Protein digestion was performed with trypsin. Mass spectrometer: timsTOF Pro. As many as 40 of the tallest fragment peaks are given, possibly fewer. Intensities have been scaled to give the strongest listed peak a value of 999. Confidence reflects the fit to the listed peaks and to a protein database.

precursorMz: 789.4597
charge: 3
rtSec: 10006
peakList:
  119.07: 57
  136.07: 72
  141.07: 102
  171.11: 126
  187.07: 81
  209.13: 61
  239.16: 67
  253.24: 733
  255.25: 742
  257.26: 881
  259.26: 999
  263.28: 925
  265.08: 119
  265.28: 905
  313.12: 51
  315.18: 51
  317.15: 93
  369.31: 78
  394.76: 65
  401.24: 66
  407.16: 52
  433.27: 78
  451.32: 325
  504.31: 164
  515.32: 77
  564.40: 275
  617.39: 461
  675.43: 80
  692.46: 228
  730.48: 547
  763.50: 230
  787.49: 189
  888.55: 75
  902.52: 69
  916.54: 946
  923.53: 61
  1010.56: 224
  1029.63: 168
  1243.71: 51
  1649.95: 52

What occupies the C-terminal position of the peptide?
K = lysine.

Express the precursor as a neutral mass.
2365.357 Da; that is (m/z − 1.00728) times 3.

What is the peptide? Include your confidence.
- [TMTpro]-QALLGEIVDISC[Carbamidomethyl]AQLK[TMTpro] (confident, 99%)

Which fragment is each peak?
[(433.27, "b1"), (451.32, "y1"), (504.31, "b2"), (564.40, "y2"), (617.39, "b3"), (675.43, "y3-NH3"), (692.46, "y3"), (730.48, "b4"), (763.50, "y4"), (787.49, "b5"), (888.55, "a6"), (916.54, "b6"), (923.53, "y5"), (1010.56, "y6"), (1029.63, "b7"), (1243.71, "b9")]

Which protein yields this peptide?
Atrial natriuretic peptide-converting enzyme (I79_015512, G3HWZ6), residues 555 to 570; number of other genes with the same peptide: 2.